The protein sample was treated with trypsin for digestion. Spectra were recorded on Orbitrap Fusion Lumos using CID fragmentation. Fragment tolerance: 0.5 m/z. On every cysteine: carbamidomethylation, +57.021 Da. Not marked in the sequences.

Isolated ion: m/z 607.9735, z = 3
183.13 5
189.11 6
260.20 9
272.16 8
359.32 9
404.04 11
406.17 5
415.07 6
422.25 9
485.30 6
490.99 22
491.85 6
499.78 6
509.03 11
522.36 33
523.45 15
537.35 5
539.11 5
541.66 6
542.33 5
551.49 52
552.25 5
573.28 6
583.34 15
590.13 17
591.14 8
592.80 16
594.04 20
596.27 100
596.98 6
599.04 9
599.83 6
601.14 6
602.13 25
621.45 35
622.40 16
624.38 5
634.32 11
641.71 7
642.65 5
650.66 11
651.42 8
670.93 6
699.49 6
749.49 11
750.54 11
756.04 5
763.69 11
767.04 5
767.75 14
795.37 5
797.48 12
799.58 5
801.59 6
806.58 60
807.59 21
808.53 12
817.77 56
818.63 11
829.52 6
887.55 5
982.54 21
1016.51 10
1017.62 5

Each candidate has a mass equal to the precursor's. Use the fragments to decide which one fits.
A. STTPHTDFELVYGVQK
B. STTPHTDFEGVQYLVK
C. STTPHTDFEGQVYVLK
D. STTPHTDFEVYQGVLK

Option: C; peptide: STTPHTDFEGQVYVLK. Counting the matched b and y ions gives 11 for A, 15 for B, 18 for C and 12 for D.

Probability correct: 99%
Peak identities: y2 260.20, y3 359.32, y4 522.36, y5 621.45, y6 749.49, y7 806.58, y7(2+) 404.04, y13(2+) 767.04, y14(2+) 817.77, b2 189.11, b8 887.55, b9 1016.51, b9(2+) 509.03, b10(2+) 537.35, b3-18 272.16, prec-18(3+) 602.13, y4 13C 523.45, y5 13C 622.40, y7 13C 807.59, b9 13C 1017.62